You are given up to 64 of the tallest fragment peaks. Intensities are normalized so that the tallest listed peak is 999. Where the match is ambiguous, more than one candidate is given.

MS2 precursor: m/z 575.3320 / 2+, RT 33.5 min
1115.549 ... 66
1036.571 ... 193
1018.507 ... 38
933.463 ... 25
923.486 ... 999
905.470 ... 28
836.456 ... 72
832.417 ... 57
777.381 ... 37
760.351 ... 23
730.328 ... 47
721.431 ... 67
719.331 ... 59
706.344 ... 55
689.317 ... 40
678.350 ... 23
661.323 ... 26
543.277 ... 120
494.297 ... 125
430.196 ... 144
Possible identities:
* IISDNILYAK, 99%
Mods: none; Elemental formula: C53H88N12O16; Mass error: +4.6 ppm; Bonds covered: 6 of 9; Protein: Probable nucleolar protein 5-2 (NOP5-2, Q9MAB3); Position in protein: 196-205; Taxon: Arabidopsis thaliana; Observed mass: 1148.649 Da; Order not shown by the fragments: L7-K10
Explained peaks:
ion	m/z
y4	494.297
y6 +NI	721.431
y7 +D	836.456
y8 +S	923.486
y9 +I	1036.571
b5	543.277
y8-18	905.470
int. ISDN	430.196

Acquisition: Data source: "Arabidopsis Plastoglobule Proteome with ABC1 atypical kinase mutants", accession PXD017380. The analysed material came from Arabidopsis thaliana. Conditions of this sample: strain: Col-0; time: 2.5 weeks growth; medium: soil, 16 hour photoperiod. Peptides were generated by digestion with trypsin. Acquired on Q Exactive.